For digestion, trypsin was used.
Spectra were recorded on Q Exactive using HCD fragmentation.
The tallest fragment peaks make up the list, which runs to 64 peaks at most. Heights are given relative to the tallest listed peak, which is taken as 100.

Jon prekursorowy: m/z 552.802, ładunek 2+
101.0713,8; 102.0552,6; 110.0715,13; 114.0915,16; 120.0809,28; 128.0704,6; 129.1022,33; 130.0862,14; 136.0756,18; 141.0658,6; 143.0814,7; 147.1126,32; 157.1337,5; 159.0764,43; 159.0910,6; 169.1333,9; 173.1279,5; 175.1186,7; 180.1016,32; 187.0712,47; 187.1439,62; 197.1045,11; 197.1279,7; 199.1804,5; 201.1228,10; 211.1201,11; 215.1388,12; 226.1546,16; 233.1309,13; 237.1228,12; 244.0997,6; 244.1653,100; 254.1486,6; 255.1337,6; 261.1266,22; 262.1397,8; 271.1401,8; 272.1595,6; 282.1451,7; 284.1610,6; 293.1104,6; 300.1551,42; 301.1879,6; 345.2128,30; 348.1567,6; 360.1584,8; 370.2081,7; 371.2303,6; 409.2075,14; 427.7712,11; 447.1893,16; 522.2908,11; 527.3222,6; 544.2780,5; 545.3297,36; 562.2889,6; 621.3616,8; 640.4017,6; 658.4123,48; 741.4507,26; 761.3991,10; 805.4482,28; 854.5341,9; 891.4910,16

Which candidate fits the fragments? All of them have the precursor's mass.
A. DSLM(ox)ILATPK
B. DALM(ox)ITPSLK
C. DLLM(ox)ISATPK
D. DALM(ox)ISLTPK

D fits best. Ion matches (b and y): 3 for A, 7 for B, 3 for C and 9 for D.

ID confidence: confident
Fragment ions:
244.1653 → y2
187.1439 → int LT-CO
658.4123 → y6
187.0712 → b2
159.0764 → a2
300.1551 → b3
545.3297 → y5
129.1022 → y1-H2O
147.1126 → y1
345.2128 → y3
805.4482 → y7
741.4507 → y7-CH4SO
261.1266 → int LM(ox)
226.1546 → y2-H2O
447.1893 → b4
130.0862 → y1-NH3
233.1309 → int LM(ox)-CO
215.1388 → int LT
201.1228 → int IS
854.5341 → y8-CH4SO
197.1279 → int LT-H2O
282.1451 → b3-H2O
348.1567 → int M(ox)IS
272.1595 → a3
640.4017 → y6-H2O
527.3222 → y5-H2O
173.1279 → int IS-CO